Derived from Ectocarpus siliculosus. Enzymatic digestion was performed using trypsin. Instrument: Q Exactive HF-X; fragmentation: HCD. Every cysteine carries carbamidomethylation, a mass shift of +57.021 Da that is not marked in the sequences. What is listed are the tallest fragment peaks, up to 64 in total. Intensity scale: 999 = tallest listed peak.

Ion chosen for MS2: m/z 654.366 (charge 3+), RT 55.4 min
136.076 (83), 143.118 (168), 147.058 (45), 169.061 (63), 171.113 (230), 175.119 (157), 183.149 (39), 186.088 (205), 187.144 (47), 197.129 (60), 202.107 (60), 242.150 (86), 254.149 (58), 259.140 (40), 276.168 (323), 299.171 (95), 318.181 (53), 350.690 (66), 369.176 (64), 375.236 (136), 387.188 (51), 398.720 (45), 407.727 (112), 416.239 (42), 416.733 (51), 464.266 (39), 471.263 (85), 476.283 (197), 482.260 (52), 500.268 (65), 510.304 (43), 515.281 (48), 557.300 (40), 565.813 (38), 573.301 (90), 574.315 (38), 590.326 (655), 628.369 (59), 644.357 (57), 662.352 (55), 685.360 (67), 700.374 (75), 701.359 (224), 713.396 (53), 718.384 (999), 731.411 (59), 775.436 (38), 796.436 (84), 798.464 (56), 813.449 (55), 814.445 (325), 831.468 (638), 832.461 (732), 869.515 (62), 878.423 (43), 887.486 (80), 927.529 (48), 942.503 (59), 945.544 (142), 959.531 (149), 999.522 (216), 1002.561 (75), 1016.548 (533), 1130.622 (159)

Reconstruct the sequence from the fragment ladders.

Precursor record: m/z 654.366 | charge 3+ | neutral mass 1960.076 Da.

The y ladder begins at 19.018 (water plus a proton) and is read from the C-terminus:
y1 175.119: +156.101 = R
y2 276.168: +101.049 = T
y3 375.236: +99.068 = V
y4 476.283: +101.047 = T
y5 590.326: +114.043 = N
y6 718.384: +128.058 = Q
y7 831.468: +113.084 = L/I
y8 959.531: +128.063 = Q
y9 1016.548: +57.017 = G
Step from the last y ion to MH+: 944.54 = an unread stretch

b series | from N-terminus | start H+ (1.007):
b2 171.113: +170.106 = possibly A + V, or G + L/I (order not shown)
b3 318.181: +147.068 = F
b? 731.411: +413.230 = an unread stretch
b? 832.461: +101.050 = T
b? 945.544: +113.083 = L/I
b? 1002.561: +57.017 = G
b? 1130.622: +128.061 = Q

Result: [170.106 Da]F[413.230 Da]TLGQLQNTVTR, incomplete where a mass is shown. I and L are not distinguished.

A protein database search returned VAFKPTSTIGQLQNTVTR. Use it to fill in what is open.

VA accounts for the 170.106 gap (calc. 170.106).
KPTS accounts for the 413.230 gap (calc. 413.227).
Its calculated mass is 1960.074 Da, and the precursor gives 1960.076.

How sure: 99%
Annotated peaks: 143.118: a2 | 171.113: b2 | 175.119: y1 | 186.088: int. GQ | 242.150: int. QL | 259.140: y2-NH3 | 276.168: y2 | 299.171: int. IGQ | 318.181: b3 | 350.690: y6-H2O 2+ | 375.236: y3 | 387.188: int. PTST | 407.727: b8-H2O 2+ | 416.239: y7 2+ | 416.733: b8 2+ | 464.266: b9-H2O 2+ | 471.263: y8-H2O 2+ | 476.283: y4 | 500.268: y9-NH3 2+ | 557.300: b11-NH3 2+ | 565.813: b11 2+ | 573.301: y5-NH3 | 590.326: y5 | 700.374: y6-H2O | 701.359: y6-NH3 | 713.396: b7-H2O | 718.384: y6 | 731.411: b7 | 813.449: y7-H2O | 814.445: b8-H2O | 831.468: y7 | 832.461: b8 | 887.486: y16-NH3 2+ | 927.529: b9-H2O | 942.503: y8-NH3 | 945.544: b9 | 959.531: y8 | 999.522: y9-NH3 | 1002.561: b10 | 1016.548: y9 | 1130.622: b11